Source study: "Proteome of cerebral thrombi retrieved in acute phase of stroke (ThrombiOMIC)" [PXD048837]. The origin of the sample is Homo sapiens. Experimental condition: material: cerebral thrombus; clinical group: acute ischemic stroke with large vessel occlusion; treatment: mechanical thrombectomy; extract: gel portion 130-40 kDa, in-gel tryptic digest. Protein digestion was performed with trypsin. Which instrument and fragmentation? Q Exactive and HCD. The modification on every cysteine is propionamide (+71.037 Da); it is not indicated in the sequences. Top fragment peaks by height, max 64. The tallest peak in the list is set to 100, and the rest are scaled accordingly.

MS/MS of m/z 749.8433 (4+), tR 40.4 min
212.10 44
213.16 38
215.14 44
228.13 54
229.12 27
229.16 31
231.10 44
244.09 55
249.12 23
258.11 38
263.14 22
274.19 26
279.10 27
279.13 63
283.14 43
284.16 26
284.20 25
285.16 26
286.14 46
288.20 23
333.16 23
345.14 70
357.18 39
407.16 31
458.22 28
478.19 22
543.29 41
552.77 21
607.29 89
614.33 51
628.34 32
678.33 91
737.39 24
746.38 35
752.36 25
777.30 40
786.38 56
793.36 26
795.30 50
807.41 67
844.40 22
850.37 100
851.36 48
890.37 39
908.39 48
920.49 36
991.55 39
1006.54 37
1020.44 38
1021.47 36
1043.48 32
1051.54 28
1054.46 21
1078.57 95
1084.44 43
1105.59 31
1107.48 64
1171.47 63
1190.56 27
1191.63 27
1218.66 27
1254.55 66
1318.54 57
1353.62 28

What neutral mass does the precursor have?
Evaluating 4 × (m/z − 1.00728) gives 2995.344 Da.

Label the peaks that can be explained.
244.09 -> internal GDA, 258.11 -> internal AGE, 274.19 -> y2, 279.10 -> b2, 345.14 -> internal TEN, 357.18 -> internal ENI, 407.16 -> b3, 458.22 -> internal TENI, 478.19 -> b4, 543.29 -> y5-64, 607.29 -> y5, 614.33 -> y6-64, 678.33 -> y6, 777.30 -> b7-18, 786.38 -> y8-64, 793.36 -> y7, 795.30 -> b7, 850.37 -> y8, 890.37 -> b8-18, 908.39 -> b8, 1020.44 -> y10-64, 1021.47 -> b9, 1084.44 -> y10, 1107.48 -> y11-64, 1171.47 -> y11, 1318.54 -> y12

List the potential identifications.
* YDQATDTILTVTENIFSSM(ox)GDAGEM(ox)VR | very strong

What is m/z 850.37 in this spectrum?
That peak, m/z 850.37, is y8: the last 8 residues (GDAGEMVR), charge 1+.

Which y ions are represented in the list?
y2, y5, y6, y7, y8, y10, y11 and y12.

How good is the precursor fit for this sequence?
The expected m/z is 749.8429, making the error +0.5 ppm.

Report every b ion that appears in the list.
b2, b3, b4, b7, b8 and b9.